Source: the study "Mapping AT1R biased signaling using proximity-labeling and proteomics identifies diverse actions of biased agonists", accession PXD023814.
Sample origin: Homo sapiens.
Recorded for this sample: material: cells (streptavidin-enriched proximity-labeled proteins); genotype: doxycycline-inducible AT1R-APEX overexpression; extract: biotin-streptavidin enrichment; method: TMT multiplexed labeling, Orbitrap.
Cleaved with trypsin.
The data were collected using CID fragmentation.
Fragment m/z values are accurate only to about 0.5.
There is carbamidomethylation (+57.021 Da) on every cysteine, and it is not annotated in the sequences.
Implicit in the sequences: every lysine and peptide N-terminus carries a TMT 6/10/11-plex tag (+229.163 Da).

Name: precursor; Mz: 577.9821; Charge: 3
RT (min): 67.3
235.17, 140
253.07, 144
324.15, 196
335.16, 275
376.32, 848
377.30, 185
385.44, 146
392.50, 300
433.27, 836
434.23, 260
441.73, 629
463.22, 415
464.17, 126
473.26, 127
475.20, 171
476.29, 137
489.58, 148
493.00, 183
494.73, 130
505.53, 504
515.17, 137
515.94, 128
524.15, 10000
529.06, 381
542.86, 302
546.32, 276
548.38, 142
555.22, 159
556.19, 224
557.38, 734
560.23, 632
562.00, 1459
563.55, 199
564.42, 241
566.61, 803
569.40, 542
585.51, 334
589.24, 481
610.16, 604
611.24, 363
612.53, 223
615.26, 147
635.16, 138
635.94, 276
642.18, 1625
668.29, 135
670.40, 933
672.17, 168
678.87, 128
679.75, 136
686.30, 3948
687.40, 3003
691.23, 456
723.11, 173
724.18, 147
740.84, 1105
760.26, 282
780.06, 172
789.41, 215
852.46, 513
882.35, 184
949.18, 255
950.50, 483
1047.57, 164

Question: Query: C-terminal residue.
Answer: Arginine, i.e. R.

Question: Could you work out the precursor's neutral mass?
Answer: Multiplying (m/z − 1.00728) by 3 gives a neutral mass of 1730.924 Da.

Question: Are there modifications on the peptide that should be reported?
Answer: No, none.

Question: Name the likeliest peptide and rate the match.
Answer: IETLPPELFQCR (0.99)

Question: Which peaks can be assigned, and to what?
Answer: y2 335.16; y3 463.22; y3 isotope 464.17; b7++ 505.53; y8++ 524.15; b8++ 562.00; y4 610.16; b4 686.30; y6 852.46

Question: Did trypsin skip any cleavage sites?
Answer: Zero.